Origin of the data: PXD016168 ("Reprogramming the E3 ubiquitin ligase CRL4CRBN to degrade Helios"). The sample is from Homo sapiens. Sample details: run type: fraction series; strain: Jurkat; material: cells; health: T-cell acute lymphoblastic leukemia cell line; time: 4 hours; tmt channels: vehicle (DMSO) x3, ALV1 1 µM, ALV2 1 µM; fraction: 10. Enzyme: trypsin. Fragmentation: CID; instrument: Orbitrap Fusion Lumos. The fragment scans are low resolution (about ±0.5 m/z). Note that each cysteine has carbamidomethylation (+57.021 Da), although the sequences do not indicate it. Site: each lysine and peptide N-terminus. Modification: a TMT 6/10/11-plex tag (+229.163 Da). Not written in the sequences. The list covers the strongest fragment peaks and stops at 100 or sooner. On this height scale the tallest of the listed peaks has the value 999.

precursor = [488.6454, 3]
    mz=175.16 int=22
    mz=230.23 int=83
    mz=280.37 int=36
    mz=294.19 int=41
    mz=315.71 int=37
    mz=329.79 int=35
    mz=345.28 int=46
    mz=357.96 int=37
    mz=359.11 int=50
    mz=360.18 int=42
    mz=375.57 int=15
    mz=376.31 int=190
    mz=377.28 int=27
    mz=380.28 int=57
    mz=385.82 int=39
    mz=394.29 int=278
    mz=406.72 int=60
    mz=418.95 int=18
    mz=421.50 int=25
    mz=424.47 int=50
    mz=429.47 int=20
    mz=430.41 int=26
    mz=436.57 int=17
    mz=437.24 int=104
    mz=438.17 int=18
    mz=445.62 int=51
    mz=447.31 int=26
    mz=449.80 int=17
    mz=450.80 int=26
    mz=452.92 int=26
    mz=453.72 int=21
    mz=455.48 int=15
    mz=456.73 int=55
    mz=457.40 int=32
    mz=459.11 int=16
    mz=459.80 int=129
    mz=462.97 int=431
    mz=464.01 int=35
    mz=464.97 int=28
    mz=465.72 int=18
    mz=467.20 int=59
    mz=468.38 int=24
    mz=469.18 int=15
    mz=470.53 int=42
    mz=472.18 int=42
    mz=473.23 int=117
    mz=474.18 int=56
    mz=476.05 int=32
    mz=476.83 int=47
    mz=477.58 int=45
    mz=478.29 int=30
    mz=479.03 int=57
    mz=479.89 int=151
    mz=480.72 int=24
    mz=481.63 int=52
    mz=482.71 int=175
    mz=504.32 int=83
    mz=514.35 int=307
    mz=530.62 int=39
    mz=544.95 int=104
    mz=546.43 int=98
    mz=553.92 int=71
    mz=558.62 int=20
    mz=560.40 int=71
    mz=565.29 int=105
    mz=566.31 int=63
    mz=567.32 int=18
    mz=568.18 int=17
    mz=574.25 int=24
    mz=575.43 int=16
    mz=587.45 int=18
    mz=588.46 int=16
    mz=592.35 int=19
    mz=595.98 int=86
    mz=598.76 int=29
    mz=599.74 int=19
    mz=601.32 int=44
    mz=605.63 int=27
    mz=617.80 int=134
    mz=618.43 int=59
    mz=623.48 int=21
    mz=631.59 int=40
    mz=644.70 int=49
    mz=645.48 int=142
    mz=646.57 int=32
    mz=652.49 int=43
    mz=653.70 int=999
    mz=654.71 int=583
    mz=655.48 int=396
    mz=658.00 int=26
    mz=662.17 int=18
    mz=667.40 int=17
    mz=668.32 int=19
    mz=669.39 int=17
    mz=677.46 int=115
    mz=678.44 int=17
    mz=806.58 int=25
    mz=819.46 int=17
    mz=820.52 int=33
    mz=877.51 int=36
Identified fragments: 376.31: y1 +K; 546.43: y3 +GL; 677.46: y4 +M; 806.58: y5 +E; 877.51: y6 +A; 394.29: b3++ +KAE; 459.80: b4++ +M; 544.95: b6++ +GL; 482.71: precursor-H2O+++; 377.28: y1 iso1; 678.44: y4 iso1
Putative peptide: KAEMGLK, 90%
PTMs: only the fixed ones | Monoisotopic mass: 1462.9150 Da | Mass error: -0.4 ppm | Explained intensity: 16% | Bond coverage: 5 of 6 | Order not shown by the fragments: G5-L6